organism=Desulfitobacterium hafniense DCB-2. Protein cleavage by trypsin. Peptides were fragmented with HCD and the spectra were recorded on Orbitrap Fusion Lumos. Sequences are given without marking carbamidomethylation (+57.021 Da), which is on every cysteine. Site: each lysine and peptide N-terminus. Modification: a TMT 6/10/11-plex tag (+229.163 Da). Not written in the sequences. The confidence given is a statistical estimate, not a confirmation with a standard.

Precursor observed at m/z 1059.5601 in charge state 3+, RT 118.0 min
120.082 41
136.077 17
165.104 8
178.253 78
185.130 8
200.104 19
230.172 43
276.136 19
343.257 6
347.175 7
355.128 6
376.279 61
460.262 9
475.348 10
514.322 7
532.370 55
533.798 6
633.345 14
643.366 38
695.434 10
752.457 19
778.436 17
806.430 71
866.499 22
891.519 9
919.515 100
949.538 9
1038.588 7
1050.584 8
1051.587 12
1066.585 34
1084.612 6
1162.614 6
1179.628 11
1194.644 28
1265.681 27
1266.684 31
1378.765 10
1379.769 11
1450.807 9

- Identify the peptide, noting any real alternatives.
  LGNEYLFQALAQENIETM[+15.9949]NGYGVK
Estimated probability: 0.99
Competing matches: none in contention

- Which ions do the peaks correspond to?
  120.082: immonium F, 136.077: immonium Y, 185.130: int AL, 200.104: int QA, 230.172: whole tag, 276.136: int FQ, 343.257: b1, 347.175: int FQA, 376.279: y1, 460.262: int LFQA, 475.348: y2, 514.322: b3, 532.370: y3, 643.366: b4, 695.434: y4, 752.457: y5, 778.436: a5, 806.430: b5, 866.499: y6, 891.519: a6, 919.515: b6, 949.538: y7-CH4SO, 1038.588: a7, 1050.584: y8-CH4SO, 1066.585: b7, 1179.628: y9-CH4SO, 1194.644: b8, 1265.681: b9, 1266.684: b9 13C, 1378.765: b10, 1379.769: b10 13C

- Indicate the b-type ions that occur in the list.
  b1, b3, b4, b5, b6, b7, b8, b9 and b10.